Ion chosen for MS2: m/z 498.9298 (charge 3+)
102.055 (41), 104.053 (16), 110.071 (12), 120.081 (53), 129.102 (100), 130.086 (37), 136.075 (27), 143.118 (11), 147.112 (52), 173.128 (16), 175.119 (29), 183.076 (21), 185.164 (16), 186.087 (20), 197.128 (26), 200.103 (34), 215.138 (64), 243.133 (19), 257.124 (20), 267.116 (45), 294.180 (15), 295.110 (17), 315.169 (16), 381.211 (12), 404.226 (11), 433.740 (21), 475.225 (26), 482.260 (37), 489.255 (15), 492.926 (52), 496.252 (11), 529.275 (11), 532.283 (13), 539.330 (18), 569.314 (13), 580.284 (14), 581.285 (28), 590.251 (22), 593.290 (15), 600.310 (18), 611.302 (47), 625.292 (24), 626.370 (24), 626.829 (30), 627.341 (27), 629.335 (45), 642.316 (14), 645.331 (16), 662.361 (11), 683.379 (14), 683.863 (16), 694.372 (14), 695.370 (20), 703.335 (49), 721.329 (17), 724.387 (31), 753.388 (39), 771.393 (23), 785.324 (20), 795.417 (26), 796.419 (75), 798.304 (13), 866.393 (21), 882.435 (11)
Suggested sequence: ELDREKLETSFK
P(correct): 0.99
Modifications: none
Chemical formula: C65H107N17O23
Explained intensity: 45%
Precursor neutral mass: 1493.768 Da
Residues whose order the peaks leave open: E1-L2, R4-K6
Ions assigned: 147.112 = y1 +K; 294.180 = y2 +F; 381.211 = y3 +S; 482.260 = y4 +T; 611.302 = y5 +E; 724.387 = y6 +L; 569.314 = y9(2+) +REK; 626.829 = y10(2+) +D; 243.133 = b2 +EL; 771.393 = b6; 129.102 = y1-H2O; 130.086 = y1-NH3; 593.290 = y5-H2O; 496.252 = b4-H2O; 625.292 = b5-H2O; 753.388 = b6-H2O; 433.740 = b7-H2O(2+); 102.055 = a1; 215.138 = a2; 492.926 = parent-H2O(3+); 529.275 = internal-DREK; 120.081 = imm F

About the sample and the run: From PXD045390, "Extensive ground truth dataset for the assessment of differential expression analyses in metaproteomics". For digestion, trypsin was used. Fragment spectra were generated by HCD and measured on Orbitrap Exploris 480.